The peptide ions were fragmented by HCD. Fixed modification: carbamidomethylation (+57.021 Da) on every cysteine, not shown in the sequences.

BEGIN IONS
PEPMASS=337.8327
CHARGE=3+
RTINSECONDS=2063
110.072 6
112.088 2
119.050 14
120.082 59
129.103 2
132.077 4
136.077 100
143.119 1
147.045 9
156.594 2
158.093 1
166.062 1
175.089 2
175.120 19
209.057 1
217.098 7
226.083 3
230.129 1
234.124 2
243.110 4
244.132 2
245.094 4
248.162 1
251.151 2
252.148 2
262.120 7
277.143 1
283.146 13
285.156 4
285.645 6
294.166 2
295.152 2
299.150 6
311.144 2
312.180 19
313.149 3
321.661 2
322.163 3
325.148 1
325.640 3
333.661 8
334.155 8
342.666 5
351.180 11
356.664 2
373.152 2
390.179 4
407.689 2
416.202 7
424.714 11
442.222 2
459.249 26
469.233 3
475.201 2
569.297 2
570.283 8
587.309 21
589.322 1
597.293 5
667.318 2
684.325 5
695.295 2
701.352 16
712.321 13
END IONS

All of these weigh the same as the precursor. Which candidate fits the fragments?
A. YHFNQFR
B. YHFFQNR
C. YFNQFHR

Candidate C.

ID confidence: 99%
Assignments: imm. H at 110.072, imm. R-NH3 at 112.088, imm. F at 120.082, imm. Y at 136.077, y2²⁺ at 156.594, y1-NH3 at 158.093, y1 at 175.120, y3²⁺ at 230.129, int. FN-CO at 234.124, int. NQ at 243.110, int. FN at 262.120, a2 at 283.146, y4-NH3²⁺ at 285.645, y2-NH3 at 295.152, b2 at 311.144, y2 at 312.180, y5-NH3²⁺ at 342.666, y5²⁺ at 351.180, int. FNQ at 390.179, y6-NH3²⁺ at 416.202, y6²⁺ at 424.714, y3-NH3 at 442.222, y3 at 459.249, y4-H2O at 569.297, y4-NH3 at 570.283, y4 at 587.309, y5-NH3 at 684.325, y5 at 701.352